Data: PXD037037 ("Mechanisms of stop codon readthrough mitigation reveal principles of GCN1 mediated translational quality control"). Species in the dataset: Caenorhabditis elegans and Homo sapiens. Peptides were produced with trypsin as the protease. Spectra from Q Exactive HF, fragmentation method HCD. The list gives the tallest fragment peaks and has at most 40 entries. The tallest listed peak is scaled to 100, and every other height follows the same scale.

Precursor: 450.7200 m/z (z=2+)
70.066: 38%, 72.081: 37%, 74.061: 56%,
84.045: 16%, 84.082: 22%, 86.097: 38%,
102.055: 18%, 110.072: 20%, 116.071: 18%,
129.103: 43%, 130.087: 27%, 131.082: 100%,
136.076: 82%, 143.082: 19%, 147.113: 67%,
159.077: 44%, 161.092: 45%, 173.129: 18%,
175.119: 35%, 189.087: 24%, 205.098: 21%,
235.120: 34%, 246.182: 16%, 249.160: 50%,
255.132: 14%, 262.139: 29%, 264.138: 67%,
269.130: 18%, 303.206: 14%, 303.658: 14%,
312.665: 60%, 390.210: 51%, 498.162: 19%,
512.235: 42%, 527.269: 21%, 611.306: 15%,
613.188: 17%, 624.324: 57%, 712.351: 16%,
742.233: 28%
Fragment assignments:
72.08 imm V
74.06 a1+
84.08 imm K-NH3
129.10 y1-H2O+
130.09 y1-NH3+
136.08 imm Y
147.11 y1+
161.09 a2+
189.09 b2+
262.14 y2+
512.24 y4+
611.31 y5+
712.35 y6+
Suggested sequence: TSTVSYDK (99%)
Calculated monoisotopic mass: 899.4236 Da; Intensity explained: 37%; Backbone bonds with an ion: 5 of 7; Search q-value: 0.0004; Species: Caenorhabditis elegans; Measured neutral mass: 899.425 Da